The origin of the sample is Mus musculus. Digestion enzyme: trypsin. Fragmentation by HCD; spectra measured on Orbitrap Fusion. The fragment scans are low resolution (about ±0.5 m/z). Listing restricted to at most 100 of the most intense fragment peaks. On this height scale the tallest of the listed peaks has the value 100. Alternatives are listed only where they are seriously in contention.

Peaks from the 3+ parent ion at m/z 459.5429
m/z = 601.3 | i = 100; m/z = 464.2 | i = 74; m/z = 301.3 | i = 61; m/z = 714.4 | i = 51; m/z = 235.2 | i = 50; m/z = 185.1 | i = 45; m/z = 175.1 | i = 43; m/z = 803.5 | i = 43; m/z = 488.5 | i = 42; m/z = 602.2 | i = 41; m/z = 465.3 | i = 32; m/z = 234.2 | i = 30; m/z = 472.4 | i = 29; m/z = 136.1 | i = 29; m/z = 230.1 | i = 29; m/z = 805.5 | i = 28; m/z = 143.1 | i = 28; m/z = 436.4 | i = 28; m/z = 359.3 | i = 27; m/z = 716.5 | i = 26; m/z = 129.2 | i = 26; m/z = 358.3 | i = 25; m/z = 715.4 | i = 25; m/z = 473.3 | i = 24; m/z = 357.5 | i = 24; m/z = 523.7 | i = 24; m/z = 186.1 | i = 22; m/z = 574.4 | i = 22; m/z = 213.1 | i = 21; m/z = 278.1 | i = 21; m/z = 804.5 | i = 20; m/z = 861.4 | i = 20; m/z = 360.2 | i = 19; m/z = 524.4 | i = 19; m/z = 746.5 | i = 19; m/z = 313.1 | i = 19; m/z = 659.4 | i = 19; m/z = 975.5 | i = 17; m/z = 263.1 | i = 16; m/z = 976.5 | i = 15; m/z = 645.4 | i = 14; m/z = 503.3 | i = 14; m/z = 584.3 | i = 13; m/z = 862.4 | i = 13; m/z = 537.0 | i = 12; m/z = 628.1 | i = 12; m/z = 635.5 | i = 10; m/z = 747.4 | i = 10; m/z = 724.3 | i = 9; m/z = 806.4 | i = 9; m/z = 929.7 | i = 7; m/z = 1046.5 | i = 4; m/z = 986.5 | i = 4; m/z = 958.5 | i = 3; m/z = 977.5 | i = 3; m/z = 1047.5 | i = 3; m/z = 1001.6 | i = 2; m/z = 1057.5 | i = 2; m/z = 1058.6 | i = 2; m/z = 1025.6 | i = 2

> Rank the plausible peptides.
DNTANFLHWCR [firm]

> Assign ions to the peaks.
y1+	175.1
b2-NH3+	213.1
b2+	230.1
y2+	278.1
y4++	301.3
b3-H2O+	313.1
y3+	464.2
y3+ isotope	465.3
y7++	488.5
y8++	523.7
y9++	574.4
y4-NH3+	584.3
y4+	601.3
y4+ isotope	602.2
y5+	714.4
y5+ isotope	715.4
y6+	861.4
y6+ isotope	862.4
y7-NH3+	958.5
y7+	975.5
y8+	1046.5
y8+ isotope	1047.5

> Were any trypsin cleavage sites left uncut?
No missed sites.

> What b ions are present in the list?
b2.

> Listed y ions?
y1, y2, y3, y4, y5, y6, y7, y8 and y9.

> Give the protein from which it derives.
GAS2-like protein 3 (Gas2l3, Q3UWW6), residues 125 to 135.